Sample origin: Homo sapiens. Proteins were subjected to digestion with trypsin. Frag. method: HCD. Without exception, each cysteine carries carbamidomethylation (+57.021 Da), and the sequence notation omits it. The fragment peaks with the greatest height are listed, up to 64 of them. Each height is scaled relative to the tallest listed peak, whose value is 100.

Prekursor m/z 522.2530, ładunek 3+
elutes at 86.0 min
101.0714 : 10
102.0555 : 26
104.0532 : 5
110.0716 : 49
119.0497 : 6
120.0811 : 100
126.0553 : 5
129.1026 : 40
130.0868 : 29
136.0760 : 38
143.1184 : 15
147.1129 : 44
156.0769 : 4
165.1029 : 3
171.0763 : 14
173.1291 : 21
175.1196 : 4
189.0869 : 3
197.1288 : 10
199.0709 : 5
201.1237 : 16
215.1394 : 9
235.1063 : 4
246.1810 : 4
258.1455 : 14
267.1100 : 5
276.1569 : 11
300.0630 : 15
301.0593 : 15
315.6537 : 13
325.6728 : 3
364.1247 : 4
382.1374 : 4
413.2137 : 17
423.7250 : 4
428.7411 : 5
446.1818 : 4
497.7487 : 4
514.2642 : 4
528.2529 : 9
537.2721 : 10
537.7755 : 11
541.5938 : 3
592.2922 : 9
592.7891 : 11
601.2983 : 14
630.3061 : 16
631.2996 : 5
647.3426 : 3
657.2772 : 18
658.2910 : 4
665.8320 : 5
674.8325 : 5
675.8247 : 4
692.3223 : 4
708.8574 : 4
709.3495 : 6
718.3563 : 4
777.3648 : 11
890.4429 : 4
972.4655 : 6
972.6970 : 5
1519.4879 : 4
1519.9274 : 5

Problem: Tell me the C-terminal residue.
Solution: K = lysine.

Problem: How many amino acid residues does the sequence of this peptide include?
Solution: It contains 12 residues.

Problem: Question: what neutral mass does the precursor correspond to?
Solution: That works out to 1563.737 Da: (m/z − 1.00728) × 3.

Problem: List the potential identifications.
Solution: ESFQRFLEN[Deamidated]HEK (confident)

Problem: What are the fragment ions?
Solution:
- 101.07: Q immonium
- 102.06: a1
- 110.07: H immonium
- 120.08: F immonium
- 129.10: y1-H2O
- 130.09: y1-NH3
- 147.11: y1
- 189.09: a2
- 199.07: b2-H2O
- 235.11: internal-SF
- 258.15: y2-H2O
- 267.11: internal-HE
- 276.16: y2
- 315.65: b5-H2O++
- 364.12: internal-EN[Deamidated]H-H2O
- 382.14: internal-EN[Deamidated]H
- 413.21: y3
- 537.27: y8++
- 537.78: y8++ iso1
- 592.29: y9-H2O++
- 592.79: y9-NH3++
- 601.30: y9++
- 630.31: b5-H2O
- 657.28: y5
- 665.83: y10-H2O++
- 674.83: y10++
- 709.35: y11-H2O++
- 718.36: y11++
- 777.36: b6-H2O
- 890.44: b7-H2O